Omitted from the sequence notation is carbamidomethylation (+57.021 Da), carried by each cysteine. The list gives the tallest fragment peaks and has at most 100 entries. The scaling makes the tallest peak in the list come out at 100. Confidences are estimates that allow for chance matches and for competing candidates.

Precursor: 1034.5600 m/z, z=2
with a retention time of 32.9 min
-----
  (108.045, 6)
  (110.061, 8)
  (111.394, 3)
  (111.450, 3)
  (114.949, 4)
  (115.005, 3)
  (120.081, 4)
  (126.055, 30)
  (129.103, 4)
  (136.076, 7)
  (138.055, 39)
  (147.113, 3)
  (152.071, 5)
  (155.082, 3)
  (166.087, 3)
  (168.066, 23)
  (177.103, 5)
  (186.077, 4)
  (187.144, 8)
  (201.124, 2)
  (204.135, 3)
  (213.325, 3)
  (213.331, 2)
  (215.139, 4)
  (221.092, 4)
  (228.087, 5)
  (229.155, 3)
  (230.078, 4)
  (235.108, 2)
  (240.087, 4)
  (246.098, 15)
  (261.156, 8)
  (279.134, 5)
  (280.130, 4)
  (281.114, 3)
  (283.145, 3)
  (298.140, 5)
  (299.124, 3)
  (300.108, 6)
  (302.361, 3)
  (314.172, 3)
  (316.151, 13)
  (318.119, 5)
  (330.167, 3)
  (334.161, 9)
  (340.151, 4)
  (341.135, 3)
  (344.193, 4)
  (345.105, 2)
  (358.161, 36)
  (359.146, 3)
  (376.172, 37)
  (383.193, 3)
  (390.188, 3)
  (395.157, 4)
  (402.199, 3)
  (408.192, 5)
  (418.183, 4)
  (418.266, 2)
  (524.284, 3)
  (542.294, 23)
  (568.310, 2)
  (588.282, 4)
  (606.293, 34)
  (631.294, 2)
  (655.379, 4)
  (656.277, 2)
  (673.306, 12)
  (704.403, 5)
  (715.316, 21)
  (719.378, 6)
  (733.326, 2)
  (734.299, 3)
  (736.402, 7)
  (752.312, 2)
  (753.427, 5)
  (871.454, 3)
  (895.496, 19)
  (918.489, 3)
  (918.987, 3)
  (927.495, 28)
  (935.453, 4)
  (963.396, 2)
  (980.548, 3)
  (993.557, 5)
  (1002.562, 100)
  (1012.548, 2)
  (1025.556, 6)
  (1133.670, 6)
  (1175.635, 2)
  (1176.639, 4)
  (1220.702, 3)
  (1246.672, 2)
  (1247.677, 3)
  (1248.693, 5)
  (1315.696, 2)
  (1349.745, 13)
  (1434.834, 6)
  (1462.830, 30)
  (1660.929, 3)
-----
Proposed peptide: TLPGIDRPAIVSELPTM[Oxidation]GGK [0.99]
Modifications: oxidation on M17; Mass error: +1.0 ppm; Bond coverage: 11 of 19; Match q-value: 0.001; Protein: Phosphate acyltransferase (plsX, Q5ZVP8); Residues whose order the peaks leave open: T1-L2, P3-D6, P8-V11, P15-T16
Interpreted peaks:
y1-H2O: 129.103
y1: 147.113
a2: 187.144
y2: 204.135
b2: 215.139
y3: 261.156
int(VSE-H2O): 298.140
int(VSE): 316.151
int(SEL): 330.167
y4-CH4SO: 344.193
int(PGID): 383.193
y4: 408.192
y6-CH4SO: 542.294
y6-H2O: 588.282
y6: 606.293
y7-CH4SO: 655.379
y14-CH4SO²⁺: 704.403
y7: 719.378
y14²⁺: 736.402
b7: 753.427
y9-CH4SO: 871.454
y18-CH4SO²⁺: 895.496
y18-H2O²⁺: 918.489
y18-NH3²⁺: 918.987
y18²⁺: 927.495
y9: 935.453
prec-CH4SO²⁺: 1002.562
prec-H2O²⁺: 1025.556
b11: 1133.670
b12: 1220.702
y13: 1315.696
b13: 1349.745
a14: 1434.834
b14: 1462.830
b16: 1660.929

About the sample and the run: Origin (species): Legionella pneumophila. Sucrose gradient membrane fractionation into 12 fractions, optional 8 M urea extraction, SDS-PAGE, in-gel trypsin/chymotrypsin digestion; Easy-nLC 1200 reversed phase 57 or 87 min gradient, Q Exactive HF data-dependent HCD. Cleavage enzyme: trypsin. Fragmentation: HCD.